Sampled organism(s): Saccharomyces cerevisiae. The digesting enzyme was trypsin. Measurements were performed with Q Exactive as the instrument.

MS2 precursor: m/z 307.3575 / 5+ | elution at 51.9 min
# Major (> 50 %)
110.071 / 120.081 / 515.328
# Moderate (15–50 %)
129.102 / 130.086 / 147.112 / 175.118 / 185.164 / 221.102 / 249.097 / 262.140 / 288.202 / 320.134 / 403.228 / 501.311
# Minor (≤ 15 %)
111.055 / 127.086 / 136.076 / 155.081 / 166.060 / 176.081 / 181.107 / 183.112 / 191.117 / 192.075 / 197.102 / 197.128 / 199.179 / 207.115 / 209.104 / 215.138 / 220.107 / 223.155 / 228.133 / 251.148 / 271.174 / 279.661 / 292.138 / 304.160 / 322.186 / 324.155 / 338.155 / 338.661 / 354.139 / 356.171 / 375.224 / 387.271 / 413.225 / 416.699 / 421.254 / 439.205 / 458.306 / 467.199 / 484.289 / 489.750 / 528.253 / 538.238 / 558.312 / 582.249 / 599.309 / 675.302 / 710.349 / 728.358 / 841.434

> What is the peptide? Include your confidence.
1. QHAFAHIESHLDK (prob. 99%)

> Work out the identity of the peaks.
  110.071 imm H
  120.081 imm F
  129.102 y1-H2O
  130.086 y1-NH3
  147.112 y1
  181.107 HA-CO internal
  209.104 HA internal
  223.155 HI-CO internal
  249.097 b2-NH3
  251.148 HI internal
  262.140 y2
  320.134 b3-NH3
  322.186 AHI internal
  338.155 b6-NH3^2
  354.139 ESH internal
  356.171 y6-NH3^2
  375.224 y3
  467.199 b4-NH3
  489.750 y8^2
  538.238 b5-NH3
  599.309 y5
  675.302 b6-NH3
  710.349 y6-H2O
  728.358 y6
  841.434 y7

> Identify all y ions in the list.
y1, y2, y3, y5, y6, y7 and y8.

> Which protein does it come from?
Elongation factor 3A (YEF3, P16521), residues 738 to 750 (not unique: other genes encoding it, 1).

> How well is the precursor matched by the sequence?
That is an error of -1.3 ppm, since the calculated m/z is 307.3579.